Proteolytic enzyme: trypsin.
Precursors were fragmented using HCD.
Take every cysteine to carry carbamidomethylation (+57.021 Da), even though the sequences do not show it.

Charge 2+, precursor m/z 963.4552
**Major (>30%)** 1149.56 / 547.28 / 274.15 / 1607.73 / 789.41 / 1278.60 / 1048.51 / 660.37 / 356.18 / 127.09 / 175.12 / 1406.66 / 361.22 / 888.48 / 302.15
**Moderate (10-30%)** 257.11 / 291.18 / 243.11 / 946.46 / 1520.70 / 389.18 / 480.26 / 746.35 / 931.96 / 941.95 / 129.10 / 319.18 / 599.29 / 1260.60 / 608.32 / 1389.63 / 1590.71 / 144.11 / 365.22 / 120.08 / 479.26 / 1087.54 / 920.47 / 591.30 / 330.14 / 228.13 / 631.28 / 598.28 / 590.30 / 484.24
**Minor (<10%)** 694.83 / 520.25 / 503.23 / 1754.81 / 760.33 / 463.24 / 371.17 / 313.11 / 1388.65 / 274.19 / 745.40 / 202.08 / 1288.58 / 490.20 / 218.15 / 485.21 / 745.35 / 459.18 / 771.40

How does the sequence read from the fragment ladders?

The precursor m/z of 963.4552 at charge 2+ translates to a neutral mass of 1924.896 Da.

The y-ion series, read from the C-terminus, with a start of 19.018 (water plus a proton):
y1 175.12: +156.10 = R
y2 274.19: +99.07 = V
y3 361.22: +87.03 = S
y(n) 547.28: +186.06 = possibly W, or A + D, or E + G
y(n) 660.37: +113.09 = L/I
y(n) 789.41: +129.04 = E
y(n) 888.48: +99.07 = V
y(n) 1048.51: +160.03 = C(+57.02)
y(n) 1149.56: +101.05 = T
y(n) 1278.60: +129.04 = E
y(n) 1406.66: +128.06 = Q
y(n) 1520.70: +114.04 = N
y(n) 1607.73: +87.03 = S
y(n) 1754.81: +147.08 = F
Interval from the last y ion to the full peptide (MH+): 171.09 = K with the terminal +43.01

The b series is read from the N-terminus and starts from a proton (1.007):
b(n) 319.18: +318.17 = an unresolved gap
b(n) 520.25: +201.07 = possibly N + S

So far the sequence reads (carb)-KFSNQETCVEL<186.06>SVR, with masses in place of the unread parts. I and L are not distinguished.

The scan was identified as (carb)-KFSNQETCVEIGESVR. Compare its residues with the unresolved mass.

Gap 186.06 -> GE (186.064)
Peptide mass: 1924.895 Da (calculated).

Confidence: 0.99
Ions assigned: y1 +R (175.12), y2 +V (274.19), y3 +S (361.22), y5 +GE (547.28), y6 +I (660.37), y7 +E (789.41), y8 +V (888.48), y9 +C (1048.51), y10 +T (1149.56), y11 +E (1278.60), y12 +Q (1406.66), y13 +N (1520.70), y14 +S (1607.73), y15 +F (1754.81), b2 +(carb)-KF (319.18), b4 +SN (520.25), y7-H2O (771.40), y11-H2O (1260.60), y12-H2O (1388.65), y12-NH3 (1389.63), y12-H2O^2+ (694.83), y14-NH3 (1590.71), b2-NH3 (302.15), b3-NH3 (389.18), b4-NH3 (503.23), b5-NH3 (631.28), b6-NH3 (760.33), a1 (144.11), a2 (291.18), SN internal (202.08), NQ internal (243.11), SNQ internal (330.14), SNQE internal (459.18), ETCV internal (490.20), immonium F (120.08)